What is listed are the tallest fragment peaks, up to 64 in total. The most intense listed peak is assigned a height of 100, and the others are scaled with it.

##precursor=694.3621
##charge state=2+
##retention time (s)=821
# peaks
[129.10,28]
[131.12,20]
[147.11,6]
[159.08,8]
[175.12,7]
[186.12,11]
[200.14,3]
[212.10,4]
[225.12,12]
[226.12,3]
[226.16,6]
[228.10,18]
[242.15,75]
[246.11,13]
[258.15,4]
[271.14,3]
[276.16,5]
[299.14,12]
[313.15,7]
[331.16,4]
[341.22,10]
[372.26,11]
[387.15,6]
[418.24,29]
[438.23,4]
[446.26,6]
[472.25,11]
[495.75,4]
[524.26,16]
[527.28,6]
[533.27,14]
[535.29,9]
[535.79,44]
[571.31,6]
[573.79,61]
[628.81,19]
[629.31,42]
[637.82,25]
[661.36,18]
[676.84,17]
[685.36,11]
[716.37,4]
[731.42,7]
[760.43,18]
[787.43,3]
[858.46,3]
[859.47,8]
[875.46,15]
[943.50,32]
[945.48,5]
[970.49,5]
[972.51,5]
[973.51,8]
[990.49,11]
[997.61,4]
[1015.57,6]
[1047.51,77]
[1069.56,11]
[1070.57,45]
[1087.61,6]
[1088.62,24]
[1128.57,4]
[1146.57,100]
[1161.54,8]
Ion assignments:
- 175.12: y1 +R
- 418.24: y4 +GSV
- 533.27: y5 +D
- 661.36: y6 +K
- 760.43: y7 +V
- 875.46: y8 +D
- 438.23: y8++
- 990.49: y9 +D
- 495.75: y9++
- 1047.51: y10 +G
- 524.26: y10++
- 1146.57: y11 +V
- 573.79: y11++
- 637.82: y12++ +Q
- 242.15: b2 +IQ
- 341.22: b3 +V
- 970.49: b9
- 1128.57: y11-H2O
- 628.81: y12-H2O++
- 629.31: y12-NH3++
- 225.12: b2-NH3
- 685.36: precursor-H2O++
- 387.15: internal VGDD
Top hit: IQVGDDVKDGSVR [99%]
Molecular formula: C57H98N18O22
Monoisotopic mass: 1386.7103 Da
Error: -0.5 ppm
Share of listed intensity explained: 57%
Cleavages seen: 10 of 12
Protein's organism: Akkermansia muciniphila
Observed mass: 1386.710 Da

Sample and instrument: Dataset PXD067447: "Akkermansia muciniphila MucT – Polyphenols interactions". Species of origin: Akkermansia muciniphila ATCC BAA-835. Experimental condition: strain: MucT (ATCC BAA-835); material: cells; medium: basal medium; treatment: vehicle control; time: 12 h. Digested with trypsin. MS/MS on Orbitrap Exploris 480, fragmentation by HCD.